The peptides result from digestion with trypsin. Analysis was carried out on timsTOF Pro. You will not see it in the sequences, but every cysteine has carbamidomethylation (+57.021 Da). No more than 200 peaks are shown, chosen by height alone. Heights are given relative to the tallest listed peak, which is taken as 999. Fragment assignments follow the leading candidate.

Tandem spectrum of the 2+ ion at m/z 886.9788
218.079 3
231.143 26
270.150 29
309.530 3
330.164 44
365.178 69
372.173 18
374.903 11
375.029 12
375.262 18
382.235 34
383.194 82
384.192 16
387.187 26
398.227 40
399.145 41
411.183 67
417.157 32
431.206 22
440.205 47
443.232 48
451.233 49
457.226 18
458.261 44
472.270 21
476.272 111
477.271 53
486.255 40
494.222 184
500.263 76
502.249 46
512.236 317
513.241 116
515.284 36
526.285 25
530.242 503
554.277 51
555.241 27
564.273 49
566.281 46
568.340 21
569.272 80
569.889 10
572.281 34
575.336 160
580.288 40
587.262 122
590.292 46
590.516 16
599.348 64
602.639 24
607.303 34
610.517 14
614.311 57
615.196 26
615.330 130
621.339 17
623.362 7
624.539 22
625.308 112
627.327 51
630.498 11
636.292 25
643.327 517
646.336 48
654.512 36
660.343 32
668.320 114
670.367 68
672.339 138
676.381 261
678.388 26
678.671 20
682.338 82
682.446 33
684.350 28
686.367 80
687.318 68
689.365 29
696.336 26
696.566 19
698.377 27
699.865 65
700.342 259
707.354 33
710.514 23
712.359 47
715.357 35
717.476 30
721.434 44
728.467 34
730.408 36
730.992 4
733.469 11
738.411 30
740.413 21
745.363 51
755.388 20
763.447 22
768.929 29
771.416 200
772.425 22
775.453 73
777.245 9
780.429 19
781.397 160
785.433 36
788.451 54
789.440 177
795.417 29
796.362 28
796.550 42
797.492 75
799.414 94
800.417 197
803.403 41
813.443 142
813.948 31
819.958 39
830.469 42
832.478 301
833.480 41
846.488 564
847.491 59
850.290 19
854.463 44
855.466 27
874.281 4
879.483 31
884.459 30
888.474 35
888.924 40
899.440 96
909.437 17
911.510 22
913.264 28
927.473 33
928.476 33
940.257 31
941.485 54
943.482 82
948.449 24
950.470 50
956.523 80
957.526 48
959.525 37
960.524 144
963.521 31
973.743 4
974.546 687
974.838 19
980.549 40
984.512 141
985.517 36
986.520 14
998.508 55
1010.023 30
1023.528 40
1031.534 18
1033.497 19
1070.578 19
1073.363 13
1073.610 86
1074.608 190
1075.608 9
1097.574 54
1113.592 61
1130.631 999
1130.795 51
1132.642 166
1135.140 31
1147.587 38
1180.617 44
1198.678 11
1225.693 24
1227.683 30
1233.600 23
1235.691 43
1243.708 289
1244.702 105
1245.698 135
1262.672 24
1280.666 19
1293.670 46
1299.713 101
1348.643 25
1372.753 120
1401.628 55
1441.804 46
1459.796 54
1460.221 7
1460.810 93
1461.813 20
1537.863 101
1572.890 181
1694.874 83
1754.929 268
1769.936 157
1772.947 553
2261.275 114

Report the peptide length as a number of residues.
17 residues in total.

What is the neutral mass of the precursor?
Using (m/z − 1.00728) × 2, the mass is 1771.943 Da.

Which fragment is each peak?
  1130.631 y11
  974.546 y9
  846.488 y8
  1772.947 precursor
  643.327 b6
  530.242 b5
  512.236 b5-H2O
  1243.708 y12
  676.381 y6
  700.342 b7
  771.416 a8
  1572.890 y15
  575.336 y5
  781.397 b8-H2O
  813.443 y16-H2O^2+
  1245.698 y12 iso2
  615.330 a6
  1372.753 y13
  513.241 b5-H2O iso1
  625.308 b6-H2O
  476.272 y4
  1244.702 y12 iso1
  799.414 b8
  1460.810 y14 iso1
  1073.610 y10
  383.194 b4-H2O
  682.338 b7-H2O
  956.523 y9-H2O
  1113.592 y11-NH3
  847.491 y8 iso1
  1097.574 b11
  1459.796 y14
  477.271 y4 iso1
  957.526 y9-H2O iso1
  1441.804 y14-H2O
  502.249 a5
  330.164 internal LSE
  458.261 y4-H2O
  1180.617 b12-H2O
  730.408 y14^2+
  927.473 b9
  928.476 b9 iso1
  813.948 y16-H2O^2+ iso1
  387.187 internal SEIG
  1225.693 y12-H2O
  772.425 a8 iso1
  1461.813 y14 iso2
  1280.666 b13-NH3

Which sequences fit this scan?
EALSEIGVQGITVTEVK - 85%

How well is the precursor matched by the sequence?
Referenced to the computed m/z of 886.9856, the error is -7.7 ppm.

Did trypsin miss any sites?
No.

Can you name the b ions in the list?
b5, b6, b7, b8, b9 and b11.